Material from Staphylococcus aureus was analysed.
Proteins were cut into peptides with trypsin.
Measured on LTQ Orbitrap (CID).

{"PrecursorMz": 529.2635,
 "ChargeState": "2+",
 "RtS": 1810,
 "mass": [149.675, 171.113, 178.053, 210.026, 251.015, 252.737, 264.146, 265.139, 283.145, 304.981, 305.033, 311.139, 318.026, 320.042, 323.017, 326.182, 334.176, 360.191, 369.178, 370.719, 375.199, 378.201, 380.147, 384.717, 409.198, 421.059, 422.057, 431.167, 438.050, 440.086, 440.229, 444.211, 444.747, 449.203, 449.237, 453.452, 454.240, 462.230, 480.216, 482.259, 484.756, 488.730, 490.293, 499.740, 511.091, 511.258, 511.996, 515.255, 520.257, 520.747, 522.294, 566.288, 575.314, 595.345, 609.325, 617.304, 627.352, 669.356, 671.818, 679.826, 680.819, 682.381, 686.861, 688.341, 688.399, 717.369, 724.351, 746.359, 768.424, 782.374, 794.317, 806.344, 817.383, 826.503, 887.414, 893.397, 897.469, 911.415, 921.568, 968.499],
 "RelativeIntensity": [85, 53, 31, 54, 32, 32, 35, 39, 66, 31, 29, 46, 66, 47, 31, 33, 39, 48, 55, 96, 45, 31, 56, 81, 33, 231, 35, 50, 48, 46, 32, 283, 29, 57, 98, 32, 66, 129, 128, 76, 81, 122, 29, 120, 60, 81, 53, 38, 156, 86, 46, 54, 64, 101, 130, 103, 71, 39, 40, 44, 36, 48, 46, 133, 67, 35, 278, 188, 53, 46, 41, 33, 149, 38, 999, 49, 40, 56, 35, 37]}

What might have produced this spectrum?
{"GIYDSFVEK": "99%"}

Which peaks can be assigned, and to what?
[(887.414, "y7"), (444.211, "y7²⁺"), (724.351, "y6"), (520.257, "parent-H2O²⁺"), (609.325, "y5"), (520.747, "parent-NH3²⁺"), (449.203, "b4"), (911.415, "b8"), (171.113, "b2"), (893.397, "b8-H2O"), (782.374, "b7"), (522.294, "y4"), (334.176, "b3")]